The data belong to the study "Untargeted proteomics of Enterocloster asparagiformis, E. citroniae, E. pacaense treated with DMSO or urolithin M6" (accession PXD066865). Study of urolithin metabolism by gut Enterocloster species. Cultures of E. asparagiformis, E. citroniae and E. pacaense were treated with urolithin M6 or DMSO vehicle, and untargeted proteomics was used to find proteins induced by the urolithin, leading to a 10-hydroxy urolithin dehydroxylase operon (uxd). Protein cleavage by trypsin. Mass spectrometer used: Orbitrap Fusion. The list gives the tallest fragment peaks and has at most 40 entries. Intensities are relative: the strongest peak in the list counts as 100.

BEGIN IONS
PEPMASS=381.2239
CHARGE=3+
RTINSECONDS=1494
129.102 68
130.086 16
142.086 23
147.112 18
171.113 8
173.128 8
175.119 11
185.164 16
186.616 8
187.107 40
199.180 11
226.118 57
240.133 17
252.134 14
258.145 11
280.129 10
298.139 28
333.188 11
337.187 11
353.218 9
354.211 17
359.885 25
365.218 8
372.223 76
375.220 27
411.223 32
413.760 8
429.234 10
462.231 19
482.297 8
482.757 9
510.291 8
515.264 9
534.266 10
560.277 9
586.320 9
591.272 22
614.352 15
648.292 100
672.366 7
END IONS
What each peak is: 147.112 -> y1 | 372.223 -> y3 | 186.616 -> y3++ | 413.760 -> y7++ | 429.234 -> b3 | 129.102 -> y1-H2O | 130.086 -> y1-NH3 | 258.145 -> y2-NH3 | 354.211 -> y3-H2O | 298.139 -> b2-H2O | 411.223 -> b3-H2O | 510.291 -> b4-H2O | 375.220 -> parent-H2O+++
Peptide matches:
  EK[Carboxymethyl]LVNKPQK [75%]